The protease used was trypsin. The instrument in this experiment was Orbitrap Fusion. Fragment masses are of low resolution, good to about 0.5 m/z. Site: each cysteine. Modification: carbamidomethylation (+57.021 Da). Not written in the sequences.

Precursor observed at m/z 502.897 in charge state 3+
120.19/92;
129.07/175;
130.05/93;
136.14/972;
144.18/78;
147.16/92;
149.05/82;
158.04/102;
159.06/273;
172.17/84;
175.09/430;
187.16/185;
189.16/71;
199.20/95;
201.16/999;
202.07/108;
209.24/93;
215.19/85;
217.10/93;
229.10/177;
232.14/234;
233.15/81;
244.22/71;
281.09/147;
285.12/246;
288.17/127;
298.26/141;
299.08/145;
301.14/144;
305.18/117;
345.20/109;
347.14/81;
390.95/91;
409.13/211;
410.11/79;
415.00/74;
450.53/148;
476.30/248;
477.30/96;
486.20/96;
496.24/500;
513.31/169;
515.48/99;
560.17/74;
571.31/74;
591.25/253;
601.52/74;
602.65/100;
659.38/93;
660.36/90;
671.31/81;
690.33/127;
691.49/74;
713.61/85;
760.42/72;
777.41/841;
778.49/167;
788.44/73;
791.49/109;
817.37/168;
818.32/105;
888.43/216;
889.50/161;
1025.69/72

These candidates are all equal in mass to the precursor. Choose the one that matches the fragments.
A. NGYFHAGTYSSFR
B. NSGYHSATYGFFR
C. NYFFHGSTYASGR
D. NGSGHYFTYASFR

Best fit: A
b and y ion matches: 12 for A, 5 for B, 3 for C and 3 for D.

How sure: high
Peaks accounted for:
136.14	immonium Y
496.24	y4
175.09	y1
591.25	a5
888.43	y8
409.13	y3 or y7++
513.31	y9++
817.37	y7
690.33	b6
305.18	y2-NH3
818.32	y7 13C
158.04	y1-NH3
659.38	y5
120.19	immonium F
172.17	b2
144.18	a2
691.49	b6 13C
760.42	y6